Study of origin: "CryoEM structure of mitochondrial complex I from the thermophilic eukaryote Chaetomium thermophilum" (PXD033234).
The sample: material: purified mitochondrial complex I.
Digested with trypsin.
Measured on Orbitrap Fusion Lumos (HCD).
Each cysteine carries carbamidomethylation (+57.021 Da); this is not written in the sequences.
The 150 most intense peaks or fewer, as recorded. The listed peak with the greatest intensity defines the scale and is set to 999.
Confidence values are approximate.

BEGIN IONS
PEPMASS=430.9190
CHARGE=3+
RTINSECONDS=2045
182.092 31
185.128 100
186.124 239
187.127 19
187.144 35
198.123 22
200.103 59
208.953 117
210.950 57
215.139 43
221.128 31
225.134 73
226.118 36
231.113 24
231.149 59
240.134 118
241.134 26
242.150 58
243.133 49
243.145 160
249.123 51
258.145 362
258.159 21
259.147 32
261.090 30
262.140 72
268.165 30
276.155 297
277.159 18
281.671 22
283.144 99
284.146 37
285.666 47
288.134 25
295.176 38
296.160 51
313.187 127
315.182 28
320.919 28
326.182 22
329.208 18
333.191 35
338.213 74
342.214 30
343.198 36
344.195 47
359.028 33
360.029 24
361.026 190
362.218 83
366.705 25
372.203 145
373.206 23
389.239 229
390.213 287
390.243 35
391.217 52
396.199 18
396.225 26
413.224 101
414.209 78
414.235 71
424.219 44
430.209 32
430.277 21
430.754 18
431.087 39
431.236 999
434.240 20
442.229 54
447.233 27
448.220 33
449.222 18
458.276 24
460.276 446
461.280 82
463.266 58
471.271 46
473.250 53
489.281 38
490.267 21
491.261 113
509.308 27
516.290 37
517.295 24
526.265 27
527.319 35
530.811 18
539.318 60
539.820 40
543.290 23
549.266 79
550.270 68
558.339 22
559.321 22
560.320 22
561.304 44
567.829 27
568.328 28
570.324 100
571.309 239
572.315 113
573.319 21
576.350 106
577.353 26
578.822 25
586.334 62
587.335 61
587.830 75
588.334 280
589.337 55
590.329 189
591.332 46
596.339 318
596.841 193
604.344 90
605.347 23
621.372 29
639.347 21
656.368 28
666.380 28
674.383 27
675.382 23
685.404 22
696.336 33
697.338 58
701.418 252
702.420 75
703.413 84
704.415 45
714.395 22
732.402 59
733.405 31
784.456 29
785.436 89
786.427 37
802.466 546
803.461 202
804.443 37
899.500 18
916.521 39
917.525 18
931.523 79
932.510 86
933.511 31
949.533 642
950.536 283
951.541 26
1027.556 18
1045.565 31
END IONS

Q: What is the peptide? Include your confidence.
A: VGGKFTLQALEK [confident]

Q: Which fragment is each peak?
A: 276.155 [y2], 389.239 [y3], 460.276 [y4], 588.334 [y5], 701.418 [y6], 802.466 [y7], 949.533 [y8], 539.318 [y9(2+)], 567.829 [y10(2+)], 596.339 [y11(2+)], 342.214 [b4], 489.281 [b5], 590.329 [b6], 703.413 [b7], 258.145 [y2-H2O], 570.324 [y5-H2O], 571.309 [y5-NH3], 285.666 [y5-H2O(2+)], 784.456 [y7-H2O], 785.436 [y7-NH3], 931.523 [y8-H2O], 932.510 [y8-NH3], 559.321 [y10-NH3(2+)], 587.830 [y11-NH3(2+)], 471.271 [b5-H2O], 685.404 [b7-H2O], 186.124 [a3], 185.128 [internal-AL], 187.144 [internal-TL-CO], 200.103 [internal-QA], 215.139 [internal-TL], 221.128 [internal-FT-CO], 231.113 [internal-FT-H2O], 242.150 [internal-LQ], 243.133 [internal-LE], 243.145 [internal-GGK], 249.123 [internal-FT], 313.187 [internal-LQA], 333.191 [internal-GKF], 343.198 [internal-TLQ], 390.213 [internal-GGKF], 414.235 [internal-TLQA], 434.240 [internal-GKFT], 442.229 [internal-QALE], 490.267 [internal-FTLQ], 187.127 [a3 iso1], 259.147 [y2-H2O iso1], 277.159 [y2 iso1], 390.243 [y3 iso1], 391.217 [internal-GGKF iso1], 461.280 [y4 iso1], 539.820 [y9(2+) iso1], 568.328 [y10(2+) iso1], 572.315 [y5-NH3 iso1], 573.319 [y5-NH3 iso2], 589.337 [y5 iso1], 591.332 [b6 iso1], 596.841 [y11(2+) iso1], 702.420 [y6 iso1], 704.415 [b7 iso1], 933.511 [y8-NH3 iso1], 950.536 [y8 iso1], 951.541 [y8 iso2]

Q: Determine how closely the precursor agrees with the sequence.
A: Using the theoretical m/z of 430.9187, one obtains an error of +0.6 ppm.

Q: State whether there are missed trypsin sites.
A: 1, located after K4.

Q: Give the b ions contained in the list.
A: b4, b5, b6 and b7.

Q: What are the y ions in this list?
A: y2, y3, y4, y5, y6, y7, y8, y9, y10 and y11.